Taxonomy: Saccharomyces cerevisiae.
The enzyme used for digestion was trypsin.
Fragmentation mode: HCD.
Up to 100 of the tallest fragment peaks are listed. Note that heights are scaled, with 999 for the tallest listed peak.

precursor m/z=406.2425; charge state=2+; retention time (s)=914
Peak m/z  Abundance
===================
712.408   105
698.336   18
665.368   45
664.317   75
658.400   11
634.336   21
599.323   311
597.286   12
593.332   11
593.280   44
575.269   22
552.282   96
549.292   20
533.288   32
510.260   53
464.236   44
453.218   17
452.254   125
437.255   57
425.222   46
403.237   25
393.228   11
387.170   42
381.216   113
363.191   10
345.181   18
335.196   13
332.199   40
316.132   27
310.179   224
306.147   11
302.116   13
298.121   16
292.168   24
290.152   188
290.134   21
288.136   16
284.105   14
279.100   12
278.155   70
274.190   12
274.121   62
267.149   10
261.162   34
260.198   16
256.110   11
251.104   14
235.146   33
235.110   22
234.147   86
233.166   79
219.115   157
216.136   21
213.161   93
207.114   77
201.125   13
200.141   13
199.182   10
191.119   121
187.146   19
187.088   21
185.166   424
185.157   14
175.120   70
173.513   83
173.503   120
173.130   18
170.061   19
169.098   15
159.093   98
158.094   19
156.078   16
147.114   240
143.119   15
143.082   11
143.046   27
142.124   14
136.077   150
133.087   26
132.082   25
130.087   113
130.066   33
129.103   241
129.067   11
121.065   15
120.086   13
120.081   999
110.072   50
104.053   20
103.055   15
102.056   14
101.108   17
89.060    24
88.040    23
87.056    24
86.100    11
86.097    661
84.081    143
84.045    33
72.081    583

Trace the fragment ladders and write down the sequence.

Charge 2+ and m/z 406.2425 put the neutral mass of the precursor at 810.470 Da.

y series read C-terminus first; origin at water plus a proton (19.018):
y1 147.114: +128.096 = K
y2 310.179: +163.065 = Y
y3 381.216: +71.037 = A
y4 452.254: +71.038 = A
y5 599.323: +147.069 = F
y6 712.408: +113.085 = L/I
Remainder from the last y ion to MH+: 99.07 = V

The b series goes from the N-terminus, and its starting value is a proton (1.007):
b2 213.161: +212.154 = a mass that would fit L/I + V
b(n) 665.368: +452.207 = a gap, left open
Last b ion to whole peptide (MH+, less water): 128.10 = K

The matching sequence is VLFAAYK, which has a calculated mass of 810.464 Da. Note that the steps do not separate L from I.

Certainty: almost certain, 99%
Annotation: V immonium (72.081), K-NH3 immonium (84.081), L/I immonium (86.097), K immonium (101.108), F immonium (120.081), y1-H2O (129.103), y1-NH3 (130.087), Y immonium (136.077), AA internal (143.082), y1 (147.114), a2 (185.166), FA-CO internal (191.119), AY-CO internal (207.114), b2 (213.161), FA internal (219.115), LF-CO internal (233.166), AY internal (235.110), LF internal (261.162), FAA internal (290.152), y2-H2O (292.168), AAY internal (306.147), y2 (310.179), LFA internal (332.199), y3 (381.216), LFAA internal (403.237), y4 (452.254), FAAY internal (453.218), y5 (599.323), b6 (665.368), y6 (712.408)